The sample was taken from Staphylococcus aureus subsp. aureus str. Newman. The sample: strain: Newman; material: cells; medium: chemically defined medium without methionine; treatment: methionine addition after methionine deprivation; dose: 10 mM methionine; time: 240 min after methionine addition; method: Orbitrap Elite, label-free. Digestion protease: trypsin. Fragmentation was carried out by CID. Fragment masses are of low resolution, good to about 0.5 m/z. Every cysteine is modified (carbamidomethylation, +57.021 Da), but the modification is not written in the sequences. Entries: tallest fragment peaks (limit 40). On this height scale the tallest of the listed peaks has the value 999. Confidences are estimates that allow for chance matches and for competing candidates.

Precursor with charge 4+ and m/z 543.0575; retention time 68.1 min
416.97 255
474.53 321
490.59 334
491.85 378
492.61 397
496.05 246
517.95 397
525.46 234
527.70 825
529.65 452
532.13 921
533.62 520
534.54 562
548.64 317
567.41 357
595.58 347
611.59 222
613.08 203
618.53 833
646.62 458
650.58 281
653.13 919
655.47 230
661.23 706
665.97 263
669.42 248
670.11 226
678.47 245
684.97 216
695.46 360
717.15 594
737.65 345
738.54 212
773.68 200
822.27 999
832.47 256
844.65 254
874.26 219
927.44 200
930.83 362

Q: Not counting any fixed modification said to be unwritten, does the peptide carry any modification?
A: Modifications to report: none.

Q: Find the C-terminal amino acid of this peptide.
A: Lysine, i.e. K.

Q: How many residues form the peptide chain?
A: The peptide is 19 residues long.

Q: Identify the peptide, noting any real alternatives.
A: TSKPIPLKDLMLHQSGLYK
Conf.: near certain, 99%

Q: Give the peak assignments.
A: 416.97: y7(2+), 548.64: y14(3+), 567.41: y5, 595.58: y10(2+), 613.08: b11(2+), 618.53: y16(3+), 653.13: y11(2+), 678.47: y6-NH3, 695.46: y6, 717.15: y12(2+), 773.68: y13(2+), 822.27: y14(2+), 832.47: y7, 874.26: b16(2+), 930.83: b17(2+)

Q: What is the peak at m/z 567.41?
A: The peak at m/z 567.41 belongs to y5, i.e. the last 5 residues (SGLYK), charge 1+.

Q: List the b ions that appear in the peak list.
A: b11, b16 and b17.

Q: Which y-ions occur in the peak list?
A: y5, y6, y7, y10, y11, y12, y13, y14 and y16.